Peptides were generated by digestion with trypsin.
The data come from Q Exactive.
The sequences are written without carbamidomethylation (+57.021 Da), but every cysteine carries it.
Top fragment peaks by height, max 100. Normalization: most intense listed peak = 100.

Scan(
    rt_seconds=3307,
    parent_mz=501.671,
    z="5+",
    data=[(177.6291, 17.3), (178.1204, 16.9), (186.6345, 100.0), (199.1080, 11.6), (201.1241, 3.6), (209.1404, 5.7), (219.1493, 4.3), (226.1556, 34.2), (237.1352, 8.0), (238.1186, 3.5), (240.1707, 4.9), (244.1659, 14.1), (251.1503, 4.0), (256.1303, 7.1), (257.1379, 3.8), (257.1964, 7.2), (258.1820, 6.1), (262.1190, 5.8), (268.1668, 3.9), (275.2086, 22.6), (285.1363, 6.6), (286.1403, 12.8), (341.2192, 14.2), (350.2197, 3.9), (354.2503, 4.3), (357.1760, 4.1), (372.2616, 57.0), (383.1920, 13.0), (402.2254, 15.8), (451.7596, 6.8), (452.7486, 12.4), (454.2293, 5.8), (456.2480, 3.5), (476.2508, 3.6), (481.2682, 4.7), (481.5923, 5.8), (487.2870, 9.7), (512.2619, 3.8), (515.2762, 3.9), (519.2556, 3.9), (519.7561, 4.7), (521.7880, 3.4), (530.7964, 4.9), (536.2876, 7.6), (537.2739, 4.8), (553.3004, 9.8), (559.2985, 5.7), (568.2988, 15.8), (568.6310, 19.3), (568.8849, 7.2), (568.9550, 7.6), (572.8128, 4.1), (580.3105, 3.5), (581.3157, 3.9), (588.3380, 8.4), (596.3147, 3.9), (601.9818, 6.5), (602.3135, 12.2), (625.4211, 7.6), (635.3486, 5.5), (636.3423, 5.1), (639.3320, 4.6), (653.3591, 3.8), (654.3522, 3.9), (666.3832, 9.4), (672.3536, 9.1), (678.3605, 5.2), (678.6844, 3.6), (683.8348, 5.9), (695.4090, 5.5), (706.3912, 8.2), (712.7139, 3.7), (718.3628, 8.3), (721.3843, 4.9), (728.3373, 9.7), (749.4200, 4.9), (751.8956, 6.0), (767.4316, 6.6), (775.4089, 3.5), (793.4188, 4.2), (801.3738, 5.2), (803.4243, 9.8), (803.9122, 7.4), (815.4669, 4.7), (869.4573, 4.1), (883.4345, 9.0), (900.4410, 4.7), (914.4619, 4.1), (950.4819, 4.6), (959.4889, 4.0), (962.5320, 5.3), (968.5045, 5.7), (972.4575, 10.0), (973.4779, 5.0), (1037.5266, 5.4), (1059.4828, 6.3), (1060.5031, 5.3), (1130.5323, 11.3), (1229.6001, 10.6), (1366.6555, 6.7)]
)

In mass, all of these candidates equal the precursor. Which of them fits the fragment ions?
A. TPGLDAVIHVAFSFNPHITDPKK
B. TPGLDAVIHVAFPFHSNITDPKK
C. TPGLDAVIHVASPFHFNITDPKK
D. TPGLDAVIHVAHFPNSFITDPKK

(C)
For the b and y ions, the match counts are 13 for A, 15 for B, 17 for C and 13 for D.

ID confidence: 99%
Matched peaks:
- y3++, 186.6345
- y3, 372.2616
- y2, 275.2086
- y3-NH3++, 178.1204
- internal PGLD, 383.1920
- internal GLD, 286.1403
- b9++, 452.7486
- b17+++ isotope, 602.3135
- b2, 199.1080
- internal PGLDAV, 553.3004
- y4, 487.2870
- y11++, 672.3536
- y5, 588.3380
- y2-H2O, 257.1964
- b3, 256.1303
- b8, 767.4316
- b17+++, 601.9818
- y2-NH3, 258.1820
- internal PGLDA, 454.2293
- y8, 962.5320
- b7-H2O, 636.3423
- b8-H2O, 749.4200
- b6-H2O, 537.2739
- y7, 815.4669
- b18-NH3++, 950.4819
- y3-H2O, 354.2503
- y15++, 869.4573
- internal GLDA, 357.1760
- b7, 654.3522
- internal PGL, 268.1668
- b12++, 581.3157
- internal VIH, 350.2197
- internal HFNI, 512.2619
- y19+++, 712.7139
- internal FNIT, 476.2508
- b3-H2O, 238.1186